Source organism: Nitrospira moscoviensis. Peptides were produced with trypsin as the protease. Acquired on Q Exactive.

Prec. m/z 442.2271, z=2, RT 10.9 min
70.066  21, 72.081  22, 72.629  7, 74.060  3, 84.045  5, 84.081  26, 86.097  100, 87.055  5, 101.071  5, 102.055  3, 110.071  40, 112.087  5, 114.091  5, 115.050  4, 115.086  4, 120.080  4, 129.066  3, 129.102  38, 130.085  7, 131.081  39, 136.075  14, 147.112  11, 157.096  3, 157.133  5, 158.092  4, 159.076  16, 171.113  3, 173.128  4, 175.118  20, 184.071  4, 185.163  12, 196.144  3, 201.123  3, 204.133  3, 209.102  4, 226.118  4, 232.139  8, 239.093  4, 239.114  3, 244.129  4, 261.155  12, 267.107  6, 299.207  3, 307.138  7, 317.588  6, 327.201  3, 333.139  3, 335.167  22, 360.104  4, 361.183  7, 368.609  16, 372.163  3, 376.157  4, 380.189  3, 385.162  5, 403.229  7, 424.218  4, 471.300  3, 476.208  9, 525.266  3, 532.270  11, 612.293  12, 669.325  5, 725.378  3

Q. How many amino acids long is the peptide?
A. The peptide has 8 residues.

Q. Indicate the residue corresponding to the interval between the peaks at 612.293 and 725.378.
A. The observed gap, 113.085, agrees with the residue mass of leucine or isoleucine (L/I), 113.084.

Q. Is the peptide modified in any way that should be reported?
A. No.

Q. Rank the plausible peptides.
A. SAISTYNK
Assignment confidence: 0.99
Runners-up: n/a

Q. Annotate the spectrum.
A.
74.060  imm(T)
84.081  imm(K-NH3)
86.097  imm(L/I)
87.055  imm(N)
129.102  y1-H2O
130.085  y1-NH3
131.081  a2
136.075  imm(Y)
147.112  y1
159.076  b2
244.129  y2-NH3
261.155  y2
424.218  y3
525.266  y4
612.293  y5
725.378  y6

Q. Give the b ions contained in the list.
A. b2.

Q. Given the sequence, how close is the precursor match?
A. Compared with the calculated m/z (442.2296), the error amounts to -5.7 ppm.

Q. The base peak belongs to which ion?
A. m/z 86.097 corresponds to imm(L/I), i.e. the immonium ion of leucine or isoleucine.

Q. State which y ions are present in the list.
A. y1, y2, y3, y4, y5 and y6.